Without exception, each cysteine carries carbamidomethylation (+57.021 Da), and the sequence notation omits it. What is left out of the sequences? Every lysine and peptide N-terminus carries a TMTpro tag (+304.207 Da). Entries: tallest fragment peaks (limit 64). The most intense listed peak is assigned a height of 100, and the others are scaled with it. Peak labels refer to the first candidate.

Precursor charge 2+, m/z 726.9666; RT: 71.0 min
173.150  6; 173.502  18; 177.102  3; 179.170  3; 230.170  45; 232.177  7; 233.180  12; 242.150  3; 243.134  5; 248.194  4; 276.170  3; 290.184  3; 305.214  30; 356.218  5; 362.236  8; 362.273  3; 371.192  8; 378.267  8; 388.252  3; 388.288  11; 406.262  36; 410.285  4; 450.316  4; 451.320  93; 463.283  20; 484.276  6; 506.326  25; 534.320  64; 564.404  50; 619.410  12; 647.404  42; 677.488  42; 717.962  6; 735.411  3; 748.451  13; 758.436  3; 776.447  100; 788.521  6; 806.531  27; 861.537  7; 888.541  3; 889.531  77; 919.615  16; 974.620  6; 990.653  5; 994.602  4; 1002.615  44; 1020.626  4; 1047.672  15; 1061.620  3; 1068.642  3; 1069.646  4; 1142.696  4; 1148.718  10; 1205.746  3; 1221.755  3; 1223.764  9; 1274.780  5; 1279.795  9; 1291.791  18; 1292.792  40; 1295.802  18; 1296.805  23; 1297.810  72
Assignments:
y1	451.320
y2	564.404
y3	677.488
y4	806.531
y5	919.615
y6	990.653
y7	1047.672
b1	406.262
b2	463.283
b3	534.320
b4	647.404
b5	776.447
b6	889.531
b7	1002.615
y4-H2O	788.521
b5-H2O	758.436
a1	378.267
a3	506.326
a4	619.410
a5	748.451
a6	861.537
a7	974.620
prec-H2O++	717.962
int. GAL	242.150
int. LE	243.134
int. LEL	356.218
int. GALE	371.192
whole tag	305.214
Assignment: TGALELLK - near certain, 99%
PTMs: only the fixed ones
Molecular formula: C54[13C]14H119N11[15N]4O18
Calculated mass: 1451.9209 Da
Mass error: -1.5 ppm
Matched intensity: 67%
Bonds covered: 7 of 7
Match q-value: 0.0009
Protein: Gelsolin (Gsn, Q68FP1)
Location: 614-621
Observed mass: 1451.919 Da

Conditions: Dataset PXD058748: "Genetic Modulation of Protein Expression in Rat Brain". Sample origin: Rattus norvegicus. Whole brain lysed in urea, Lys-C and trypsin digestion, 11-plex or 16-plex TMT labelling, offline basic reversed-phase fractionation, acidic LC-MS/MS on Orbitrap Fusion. The sample was digested using trypsin. Precursors were fragmented using HCD; instrument: Orbitrap Fusion.